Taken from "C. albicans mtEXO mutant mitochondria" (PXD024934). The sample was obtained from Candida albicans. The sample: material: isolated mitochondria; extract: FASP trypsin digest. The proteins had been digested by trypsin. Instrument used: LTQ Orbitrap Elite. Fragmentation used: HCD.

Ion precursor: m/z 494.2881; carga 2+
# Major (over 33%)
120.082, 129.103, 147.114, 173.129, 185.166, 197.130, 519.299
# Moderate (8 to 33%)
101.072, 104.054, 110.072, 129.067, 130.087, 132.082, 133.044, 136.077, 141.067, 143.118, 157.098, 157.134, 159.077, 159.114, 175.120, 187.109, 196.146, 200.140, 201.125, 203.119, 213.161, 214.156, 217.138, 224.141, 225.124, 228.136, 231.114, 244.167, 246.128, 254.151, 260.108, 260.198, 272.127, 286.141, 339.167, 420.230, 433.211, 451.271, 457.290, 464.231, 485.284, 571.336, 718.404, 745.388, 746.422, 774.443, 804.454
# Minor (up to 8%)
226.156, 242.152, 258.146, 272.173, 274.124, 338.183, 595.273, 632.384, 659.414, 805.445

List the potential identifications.
QLNIVC(cam)LK
Posterior probability: 0.99

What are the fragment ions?
a1 101.072; y1-H2O 129.103; y1-NH3 130.087; immonium C(cam) 133.044; y1 147.114; a2 214.156; b2-H2O 224.141; b2-NH3 225.124; b2 242.152; y2 260.198; b3-H2O 338.183; b3-NH3 339.167; y3 420.230; b4-H2O 451.271; p-H2O²⁺ 485.284; y4 519.299; y5 632.384; y6 746.422

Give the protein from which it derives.
Nuclear control of ATPase protein 2 (CAALFM_C303510CA, A0A1D8PJP3), residues 593 to 600.

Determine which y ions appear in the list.
y1, y2, y3, y4, y5 and y6.